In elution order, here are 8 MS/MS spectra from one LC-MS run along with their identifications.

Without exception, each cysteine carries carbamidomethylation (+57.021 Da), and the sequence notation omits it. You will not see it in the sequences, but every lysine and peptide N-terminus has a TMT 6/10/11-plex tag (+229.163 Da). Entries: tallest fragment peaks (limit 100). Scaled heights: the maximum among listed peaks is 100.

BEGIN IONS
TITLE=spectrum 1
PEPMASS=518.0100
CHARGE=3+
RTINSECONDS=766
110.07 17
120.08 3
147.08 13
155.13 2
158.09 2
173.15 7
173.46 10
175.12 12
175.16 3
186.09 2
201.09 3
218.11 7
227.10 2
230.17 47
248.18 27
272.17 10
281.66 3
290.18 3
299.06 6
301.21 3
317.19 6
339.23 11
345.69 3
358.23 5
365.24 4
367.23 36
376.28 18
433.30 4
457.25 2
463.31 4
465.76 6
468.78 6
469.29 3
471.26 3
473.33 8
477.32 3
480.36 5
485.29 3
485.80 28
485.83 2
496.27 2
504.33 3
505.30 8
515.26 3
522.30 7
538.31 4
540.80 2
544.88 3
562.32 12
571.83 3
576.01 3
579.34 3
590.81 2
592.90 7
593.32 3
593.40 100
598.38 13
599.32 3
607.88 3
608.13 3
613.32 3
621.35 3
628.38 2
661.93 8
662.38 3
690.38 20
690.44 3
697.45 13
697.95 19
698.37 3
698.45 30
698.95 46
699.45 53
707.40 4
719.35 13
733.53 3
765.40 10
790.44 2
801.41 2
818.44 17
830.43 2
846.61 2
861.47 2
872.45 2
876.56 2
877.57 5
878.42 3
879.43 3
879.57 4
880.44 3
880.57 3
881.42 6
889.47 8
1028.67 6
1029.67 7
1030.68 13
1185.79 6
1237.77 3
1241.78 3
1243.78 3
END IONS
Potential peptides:
1. HPELLKK (confidence 99%)
PTMs: only the fixed ones
Bonds covered: 6 of 6
Source protein: Altered inheritance of mitochondria protein 21 (CTHT_0042770, G0SAM1)
Organism: Chaetomium thermophilum
Marked peaks:
- 110.07: imm(H)
- 230.17: whole tag
- 339.23: a1
- 367.23: b1
- 376.28: y1
- 480.36: y4++
- 544.88: y5++
- 593.32: b3
- 593.40: y6++
- 733.53: y2
- 846.61: y3
- 1185.79: y6

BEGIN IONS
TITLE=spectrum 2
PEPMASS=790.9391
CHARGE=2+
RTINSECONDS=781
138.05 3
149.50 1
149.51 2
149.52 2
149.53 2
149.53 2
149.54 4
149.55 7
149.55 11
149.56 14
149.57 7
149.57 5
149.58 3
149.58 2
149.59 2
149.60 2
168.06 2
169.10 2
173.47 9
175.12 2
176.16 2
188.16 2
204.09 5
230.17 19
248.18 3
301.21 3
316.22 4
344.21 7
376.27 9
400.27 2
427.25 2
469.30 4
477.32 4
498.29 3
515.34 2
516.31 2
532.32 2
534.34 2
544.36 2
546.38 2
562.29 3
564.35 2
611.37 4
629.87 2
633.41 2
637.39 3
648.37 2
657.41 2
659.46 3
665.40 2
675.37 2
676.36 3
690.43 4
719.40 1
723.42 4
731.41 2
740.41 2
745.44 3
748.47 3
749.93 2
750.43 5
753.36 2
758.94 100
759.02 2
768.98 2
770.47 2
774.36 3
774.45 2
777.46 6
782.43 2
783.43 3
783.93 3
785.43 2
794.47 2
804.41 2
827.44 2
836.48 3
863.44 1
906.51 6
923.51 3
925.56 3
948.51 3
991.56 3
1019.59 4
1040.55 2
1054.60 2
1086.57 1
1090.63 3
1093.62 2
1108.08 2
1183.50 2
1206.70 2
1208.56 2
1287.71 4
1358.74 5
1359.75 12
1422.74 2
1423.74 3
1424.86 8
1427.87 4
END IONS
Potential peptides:
1. NM(ox)AIESGGVTK (confidence 90%)
PTMs: oxidation on M2
Bonds covered: 9 of 10
Source protein: Mitochondrial carrier protein rim2-like protein (CTHT_0011570, G0S0X4)
Organism: Chaetomium thermophilum
Marked peaks:
- 230.17: whole tag
- 316.22: a1
- 344.21: b1
- 376.27: y1
- 427.25: b2-CH4SO
- 477.32: y2
- 498.29: b3-CH4SO
- 562.29: b3
- 611.37: b4-CH4SO
- 633.41: y4
- 675.37: b4
- 690.43: y5
- 740.41: b5-CH4SO
- 758.94: p-CH4SO++
- 777.46: y6
- 782.43: p-NH3++
- 804.41: b5
- 827.44: b6-CH4SO
- 906.51: y7
- 1019.59: y8
- 1040.55: b9-CH4SO
- 1090.63: y9

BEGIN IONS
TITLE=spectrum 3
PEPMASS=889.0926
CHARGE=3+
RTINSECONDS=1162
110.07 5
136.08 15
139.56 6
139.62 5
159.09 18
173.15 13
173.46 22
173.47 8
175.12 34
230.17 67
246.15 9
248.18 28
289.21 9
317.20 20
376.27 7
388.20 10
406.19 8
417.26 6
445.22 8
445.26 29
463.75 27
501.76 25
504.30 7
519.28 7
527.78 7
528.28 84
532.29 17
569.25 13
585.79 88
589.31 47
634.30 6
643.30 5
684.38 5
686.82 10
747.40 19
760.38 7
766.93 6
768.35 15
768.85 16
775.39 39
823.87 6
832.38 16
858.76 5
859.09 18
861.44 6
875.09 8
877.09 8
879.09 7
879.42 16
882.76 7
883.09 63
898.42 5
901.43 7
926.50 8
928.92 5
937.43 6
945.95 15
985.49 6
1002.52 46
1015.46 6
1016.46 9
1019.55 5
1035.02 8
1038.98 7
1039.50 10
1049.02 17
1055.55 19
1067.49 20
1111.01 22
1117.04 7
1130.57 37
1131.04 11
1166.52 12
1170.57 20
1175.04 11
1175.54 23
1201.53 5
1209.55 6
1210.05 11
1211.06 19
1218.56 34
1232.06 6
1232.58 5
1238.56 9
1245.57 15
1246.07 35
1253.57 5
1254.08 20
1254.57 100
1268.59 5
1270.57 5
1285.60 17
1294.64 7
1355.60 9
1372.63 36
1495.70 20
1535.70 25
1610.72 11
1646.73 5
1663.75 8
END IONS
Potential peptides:
1. SQSGWNLQYSDDEKYCAR (confidence 99%)
PTMs: only the fixed ones
Bonds covered: 16 of 17
Source protein: Eukaryotic translation initiation factor 2A (CTHT_0017410, G0S2J1)
Organism: Chaetomium thermophilum
Marked peaks:
- 136.08: imm(Y)
- 159.09: imm(W)
- 175.12: y1
- 230.17: whole tag
- 246.15: y2
- 289.21: a1
- 317.20: b1
- 406.19: y3
- 417.26: a2
- 445.26: b2
- 463.75: y5++
- 504.30: a3
- 519.28: y6-H2O++
- 528.28: y6++
- 532.29: b3
- 569.25: y4
- 585.79: y7++
- 589.31: b4
- 634.30: y8-H2O++
- 643.30: y8++
- 686.82: y9++
- 747.40: a5
- 768.35: y10++
- 768.85: y10++ iso1
- 775.39: b5
- 823.87: y11-NH3++
- 832.38: y11++
- 883.09: p-H2O+++
- 926.50: y5
- 937.43: y13-NH3++
- 945.95: y13++
- 985.49: b7-NH3
- 1002.52: b7
- 1038.98: y14++
- 1049.02: b14++
- 1055.55: y6
- 1067.49: y15++
- 1111.01: y16++
- 1130.57: b8
- 1166.52: y17-NH3++
- 1170.57: y7
- 1175.04: y17++
- 1175.54: y17++ iso1
- 1285.60: y8
- 1355.60: y9-NH3
- 1372.63: y9
- 1495.70: b11
- 1535.70: y10
- 1610.72: b12
- 1646.73: y11-NH3
- 1663.75: y11

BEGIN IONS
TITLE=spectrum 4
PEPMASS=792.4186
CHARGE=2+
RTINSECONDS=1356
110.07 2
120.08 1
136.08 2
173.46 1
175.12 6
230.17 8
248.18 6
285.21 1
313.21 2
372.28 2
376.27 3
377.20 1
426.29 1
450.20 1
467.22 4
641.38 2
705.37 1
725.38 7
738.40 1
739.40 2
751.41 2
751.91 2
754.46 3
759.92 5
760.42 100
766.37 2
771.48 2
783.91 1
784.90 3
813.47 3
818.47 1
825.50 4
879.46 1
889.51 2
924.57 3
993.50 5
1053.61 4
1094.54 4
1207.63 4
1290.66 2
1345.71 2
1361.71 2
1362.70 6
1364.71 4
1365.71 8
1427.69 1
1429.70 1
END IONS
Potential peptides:
1. M(ox)LTNLAVEYER (confidence 99%)
PTMs: oxidation on M1
Bonds covered: 8 of 10
Source protein: CRAL-TRIO domain-containing protein (CTHT_0016350, G0S286)
Organism: Chaetomium thermophilum
Marked peaks:
- 136.08: imm(Y)
- 175.12: y1
- 230.17: whole tag
- 377.20: b1
- 426.29: b2-CH4SO
- 450.20: y3-NH3
- 467.22: y3
- 641.38: b4-CH4SO
- 705.37: b4
- 754.46: b5-CH4SO
- 760.42: p-CH4SO++
- 766.37: y6
- 783.91: p-NH3++
- 818.47: b5
- 825.50: b6-CH4SO
- 879.46: y7
- 889.51: b6
- 924.57: b7-CH4SO
- 993.50: y8
- 1053.61: b8-CH4SO
- 1094.54: y9
- 1207.63: y10
- 1345.71: b10-CH4SO

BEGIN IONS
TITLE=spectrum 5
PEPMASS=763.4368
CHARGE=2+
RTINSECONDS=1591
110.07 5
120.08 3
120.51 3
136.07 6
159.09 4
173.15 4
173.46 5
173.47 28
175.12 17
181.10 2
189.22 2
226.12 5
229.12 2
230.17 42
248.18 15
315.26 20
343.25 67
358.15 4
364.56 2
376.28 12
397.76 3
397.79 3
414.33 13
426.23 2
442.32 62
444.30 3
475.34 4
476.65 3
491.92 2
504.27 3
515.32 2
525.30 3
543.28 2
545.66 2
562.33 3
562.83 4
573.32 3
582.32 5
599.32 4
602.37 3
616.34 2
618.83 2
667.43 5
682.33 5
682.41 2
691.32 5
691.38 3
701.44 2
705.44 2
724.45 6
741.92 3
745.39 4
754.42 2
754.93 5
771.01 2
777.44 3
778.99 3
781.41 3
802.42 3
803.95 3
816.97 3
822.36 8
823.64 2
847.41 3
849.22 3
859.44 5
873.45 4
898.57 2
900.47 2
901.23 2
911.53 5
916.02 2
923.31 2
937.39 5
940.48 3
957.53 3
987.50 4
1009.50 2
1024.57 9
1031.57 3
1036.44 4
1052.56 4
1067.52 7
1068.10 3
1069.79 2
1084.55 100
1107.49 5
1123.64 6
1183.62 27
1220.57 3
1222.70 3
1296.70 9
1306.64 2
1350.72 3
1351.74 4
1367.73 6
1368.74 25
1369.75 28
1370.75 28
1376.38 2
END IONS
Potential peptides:
1. LVPQGWNVVER (confidence 99%)
PTMs: only the fixed ones
Bonds covered: 9 of 10
Source protein: Branched-chain-amino-acid aminotransferase (CTHT_0042870, G0SAN1)
Organism: Chaetomium thermophilum
Marked peaks:
- 159.09: imm(W)
- 175.12: y1
- 226.12: internal PQ
- 229.12: internal VE
- 230.17: whole tag
- 315.26: a1
- 343.25: b1
- 358.15: internal GWN
- 414.33: a2
- 442.32: b2
- 599.32: y5-NH3
- 616.34: y5
- 667.43: b4
- 724.45: b5
- 754.42: p-H2O++
- 754.93: p-NH3++
- 802.42: y6
- 859.44: y7
- 987.50: y8
- 1024.57: b7
- 1067.52: y9-NH3
- 1084.55: y9
- 1123.64: b8
- 1183.62: y10
- 1351.74: b10

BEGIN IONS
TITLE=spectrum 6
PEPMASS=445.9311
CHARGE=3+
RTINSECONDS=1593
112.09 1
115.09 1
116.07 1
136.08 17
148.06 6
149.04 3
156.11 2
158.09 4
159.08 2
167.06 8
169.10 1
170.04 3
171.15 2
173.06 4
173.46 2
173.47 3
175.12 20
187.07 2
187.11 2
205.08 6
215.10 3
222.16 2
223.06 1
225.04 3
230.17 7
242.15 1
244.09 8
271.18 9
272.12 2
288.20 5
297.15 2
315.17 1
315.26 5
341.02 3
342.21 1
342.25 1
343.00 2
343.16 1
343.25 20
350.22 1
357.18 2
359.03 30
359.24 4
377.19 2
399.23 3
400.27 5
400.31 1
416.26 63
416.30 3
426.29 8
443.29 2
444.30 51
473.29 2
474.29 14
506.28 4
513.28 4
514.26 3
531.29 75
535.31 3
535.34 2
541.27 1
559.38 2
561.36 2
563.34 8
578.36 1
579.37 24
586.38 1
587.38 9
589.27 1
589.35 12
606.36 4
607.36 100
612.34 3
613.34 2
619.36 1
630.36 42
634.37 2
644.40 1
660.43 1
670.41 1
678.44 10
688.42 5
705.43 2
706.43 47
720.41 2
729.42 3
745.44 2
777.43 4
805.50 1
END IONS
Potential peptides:
1. LTYVVDGALR (confidence 99%)
PTMs: only the fixed ones
Bonds covered: 9 of 9
Source protein: FAD-binding PCMH-type domain-containing protein (CTHT_0069200, G0SH96)
Organism: Chaetomium thermophilum
Marked peaks:
- 112.09: imm(R-NH3)
- 136.08: imm(Y)
- 158.09: y1-NH3
- 173.06: internal DG
- 175.12: y1
- 187.11: internal VD-CO
- 215.10: internal VD
- 230.17: whole tag
- 242.15: internal GAL
- 244.09: internal DGA
- 271.18: y2-NH3
- 272.12: internal VDG
- 288.20: y2
- 315.26: a1
- 342.21: y3-NH3
- 343.16: internal VDGA
- 343.25: b1
- 357.18: internal DGAL
- 359.24: y3
- 399.23: y4-NH3
- 416.26: y4
- 416.30: a2
- 426.29: b2-H2O
- 444.30: b2
- 513.28: y5-H2O
- 514.26: y5-NH3
- 531.29: y5
- 579.37: a3
- 589.35: b3-H2O
- 607.36: b3
- 612.34: y6-H2O
- 630.36: y6
- 678.44: a4
- 688.42: b4-H2O
- 706.43: b4
- 729.42: y7
- 805.50: b5

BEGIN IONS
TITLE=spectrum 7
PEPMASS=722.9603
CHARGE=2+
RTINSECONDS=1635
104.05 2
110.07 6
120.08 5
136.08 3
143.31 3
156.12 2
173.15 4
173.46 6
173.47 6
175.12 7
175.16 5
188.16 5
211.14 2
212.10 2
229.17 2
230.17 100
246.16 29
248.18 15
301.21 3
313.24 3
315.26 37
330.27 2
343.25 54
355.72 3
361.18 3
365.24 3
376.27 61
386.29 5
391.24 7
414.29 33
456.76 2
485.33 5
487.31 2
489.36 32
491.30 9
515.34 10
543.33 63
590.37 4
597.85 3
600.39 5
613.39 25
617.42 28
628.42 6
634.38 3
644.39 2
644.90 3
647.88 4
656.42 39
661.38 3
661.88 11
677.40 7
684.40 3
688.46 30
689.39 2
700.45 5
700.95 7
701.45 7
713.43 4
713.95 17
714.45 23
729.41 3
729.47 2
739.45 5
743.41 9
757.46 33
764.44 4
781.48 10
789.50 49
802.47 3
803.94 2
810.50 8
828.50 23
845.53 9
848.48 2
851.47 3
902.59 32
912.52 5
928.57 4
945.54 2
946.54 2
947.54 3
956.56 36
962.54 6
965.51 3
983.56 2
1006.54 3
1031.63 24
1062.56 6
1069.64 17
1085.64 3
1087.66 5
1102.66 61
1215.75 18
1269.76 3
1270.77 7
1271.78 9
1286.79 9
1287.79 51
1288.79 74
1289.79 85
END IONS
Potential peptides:
1. IAELTAQLK (confidence 99%)
PTMs: only the fixed ones
Bonds covered: 8 of 8
Source protein: Uncharacterized protein (CTHT_0043130, G0SAQ6)
Organism: Chaetomium thermophilum
Marked peaks:
- 230.17: whole tag
- 315.26: a1
- 343.25: b1
- 376.27: y1
- 386.29: a2
- 414.29: b2
- 489.36: y2
- 515.34: a3
- 543.33: b3
- 600.39: y3-NH3
- 617.42: y3
- 628.42: a4
- 656.42: b4
- 688.46: y4
- 713.95: p-H2O++
- 714.45: p-NH3++
- 729.47: a5
- 739.45: b5-H2O
- 757.46: b5
- 789.50: y5
- 810.50: b6-H2O
- 828.50: b6
- 902.59: y6
- 928.57: a7
- 956.56: b7
- 1031.63: y7
- 1069.64: b8
- 1085.64: y8-NH3
- 1102.66: y8

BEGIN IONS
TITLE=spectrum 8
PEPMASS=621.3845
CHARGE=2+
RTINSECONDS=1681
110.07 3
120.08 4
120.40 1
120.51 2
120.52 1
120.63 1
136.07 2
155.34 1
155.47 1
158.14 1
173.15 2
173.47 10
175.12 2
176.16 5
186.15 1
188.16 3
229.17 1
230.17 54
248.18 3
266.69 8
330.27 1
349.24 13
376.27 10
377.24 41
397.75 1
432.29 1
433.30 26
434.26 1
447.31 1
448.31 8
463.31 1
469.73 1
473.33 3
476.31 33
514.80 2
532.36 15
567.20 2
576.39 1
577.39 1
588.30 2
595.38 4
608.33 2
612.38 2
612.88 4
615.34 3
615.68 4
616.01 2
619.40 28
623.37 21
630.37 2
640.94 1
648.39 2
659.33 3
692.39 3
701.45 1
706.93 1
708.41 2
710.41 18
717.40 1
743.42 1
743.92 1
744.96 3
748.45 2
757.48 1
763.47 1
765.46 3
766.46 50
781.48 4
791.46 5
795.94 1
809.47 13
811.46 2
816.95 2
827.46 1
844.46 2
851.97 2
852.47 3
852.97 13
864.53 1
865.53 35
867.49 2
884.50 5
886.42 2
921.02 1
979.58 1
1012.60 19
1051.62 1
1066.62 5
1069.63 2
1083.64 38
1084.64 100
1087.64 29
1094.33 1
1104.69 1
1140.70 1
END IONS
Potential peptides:
1. FVFSVGK (confidence 99%)
PTMs: only the fixed ones
Bonds covered: 6 of 6
Source protein: Uncharacterized protein (CTHT_0019620, G0S346)
Organism: Chaetomium thermophilum
Marked peaks:
- 120.08: imm(F)
- 230.17: whole tag
- 349.24: a1
- 376.27: y1
- 377.24: b1
- 433.30: y2
- 448.31: a2
- 476.31: b2
- 532.36: y3
- 595.38: a3
- 612.38: p-H2O++
- 619.40: y4
- 623.37: b3
- 692.39: b4-H2O
- 710.41: b4
- 748.45: y5-H2O
- 766.46: y5
- 781.48: a5
- 791.46: b5-H2O
- 809.47: b5
- 865.53: y6

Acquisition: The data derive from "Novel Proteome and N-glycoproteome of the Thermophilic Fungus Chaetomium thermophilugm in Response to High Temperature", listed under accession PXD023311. Species of origin: Thermochaetoides thermophila. Experimental condition: strain: CGMCC 3.17990; material: mycelium; medium: CCM medium; time: 3 days growth; temperature: 30, 50 and 55 °C mixed in one TMT set; fraction: 17. The digestion used trypsin. Acquired on Q Exactive Plus with HCD.